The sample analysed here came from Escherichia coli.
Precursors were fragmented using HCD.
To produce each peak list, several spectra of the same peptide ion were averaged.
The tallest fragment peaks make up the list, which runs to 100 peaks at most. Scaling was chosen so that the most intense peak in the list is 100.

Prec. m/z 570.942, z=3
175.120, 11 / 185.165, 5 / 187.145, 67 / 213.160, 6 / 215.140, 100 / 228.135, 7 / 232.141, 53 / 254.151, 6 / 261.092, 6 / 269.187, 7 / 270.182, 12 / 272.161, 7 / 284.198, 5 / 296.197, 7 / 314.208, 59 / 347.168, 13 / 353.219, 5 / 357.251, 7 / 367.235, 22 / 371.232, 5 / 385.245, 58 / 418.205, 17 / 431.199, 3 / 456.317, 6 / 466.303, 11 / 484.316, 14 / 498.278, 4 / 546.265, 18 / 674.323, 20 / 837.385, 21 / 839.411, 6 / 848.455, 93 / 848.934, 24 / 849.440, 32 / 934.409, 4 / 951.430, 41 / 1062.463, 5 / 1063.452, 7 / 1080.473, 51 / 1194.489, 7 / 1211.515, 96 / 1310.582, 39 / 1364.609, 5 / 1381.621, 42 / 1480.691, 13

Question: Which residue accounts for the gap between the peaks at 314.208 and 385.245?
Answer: Subtraction gives 71.037, which matches the residue mass of alanine (A) (71.037).

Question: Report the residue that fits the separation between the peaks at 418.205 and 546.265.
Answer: The residue matching the gap of 128.060 is glutamine (Q), residue mass 128.059.

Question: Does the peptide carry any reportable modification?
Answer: Yes, the following: oxidation on M6.

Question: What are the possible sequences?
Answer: {"TLVAVM[Oxidation]ENYQQADGR": "99%"}

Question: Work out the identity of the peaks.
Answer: 175.120: y1, 185.165: internal LV-CO, 187.145: a2, 213.160: internal LV, 215.140: b2, 232.141: y2, 270.182: internal VAV, 284.198: internal LVA, 296.197: b3-H2O, 314.208: b3, 347.168: y3, 357.251: a4, 367.235: b4-H2O, 385.245: b4, 418.205: y4, 456.317: a5, 466.303: b5-H2O, 484.316: b5, 546.265: y5, 674.323: y6, 837.385: y7, 934.409: y8-NH3, 951.430: y8, 1062.463: y9-H2O, 1063.452: y9-NH3, 1080.473: y9

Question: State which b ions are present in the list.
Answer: b2, b3, b4 and b5.

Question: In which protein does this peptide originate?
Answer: Serine--tRNA ligase (serS, P0A8L1), residues 398 to 412.

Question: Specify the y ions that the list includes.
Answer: y1, y2, y3, y4, y5, y6, y7, y8 and y9.